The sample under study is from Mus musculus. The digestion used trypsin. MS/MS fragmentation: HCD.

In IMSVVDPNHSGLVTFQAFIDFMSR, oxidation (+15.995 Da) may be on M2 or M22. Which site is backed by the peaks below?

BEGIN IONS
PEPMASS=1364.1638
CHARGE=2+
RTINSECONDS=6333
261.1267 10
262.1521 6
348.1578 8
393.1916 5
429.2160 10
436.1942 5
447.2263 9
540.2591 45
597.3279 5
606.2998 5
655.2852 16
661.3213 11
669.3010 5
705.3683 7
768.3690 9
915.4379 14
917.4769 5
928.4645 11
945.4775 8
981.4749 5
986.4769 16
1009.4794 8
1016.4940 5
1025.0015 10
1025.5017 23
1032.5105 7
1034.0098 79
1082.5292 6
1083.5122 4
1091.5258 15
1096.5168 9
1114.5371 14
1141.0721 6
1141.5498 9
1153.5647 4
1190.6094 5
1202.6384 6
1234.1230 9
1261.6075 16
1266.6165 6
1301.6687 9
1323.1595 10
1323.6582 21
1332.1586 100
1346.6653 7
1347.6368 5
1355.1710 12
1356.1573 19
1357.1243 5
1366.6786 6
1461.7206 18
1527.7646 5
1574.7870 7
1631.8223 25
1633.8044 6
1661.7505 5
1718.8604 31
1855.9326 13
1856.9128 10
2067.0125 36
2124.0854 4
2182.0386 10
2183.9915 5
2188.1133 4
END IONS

Judged by y4+ at 540.2591, y18++ at 1034.0098 and y18+ at 2067.0125, the fit is to M2 and not to M22. M2 carries the modification: IM(+15.99)SVVDPNHSGLVTFQAFIDFMSR.

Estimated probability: 0.99
Assignments: 261.13: b2+ | 262.15: y2+ | 348.16: b3+ | 393.19: y3+ | 429.22: b4-H2O+ | 436.19: internal PNHS | 447.23: b4+ | 540.26: y4+ | 597.33: b6-CH4SO+ | 606.30: internal PNHSGL | 655.29: y5+ | 661.32: b6+ | 768.37: y6+ | 915.44: y7+ | 928.46: y16++ | 945.48: b9-CH4SO+ | 986.48: y8+ | 1009.48: b9+ | 1025.00: y18-H2O++ | 1025.50: y18-NH3++ | 1032.51: b10-CH4SO+ | 1034.01: y18++ | 1082.53: y19-H2O++ | 1091.53: y19++ | 1096.52: b10+ | 1114.54: y9+ | 1141.07: y20++ | 1190.61: y21++ | 1234.12: y22++ | 1261.61: y10+ | 1266.62: b12+ | 1355.17: prec-H2O++ | 1461.72: y12+ | 1574.79: y13+ | 1631.82: y14+ | 1718.86: y15+ | 1855.93: y16+ | 2067.01: y18+ | 2124.09: b20-CH4SO+ | 2182.04: y19+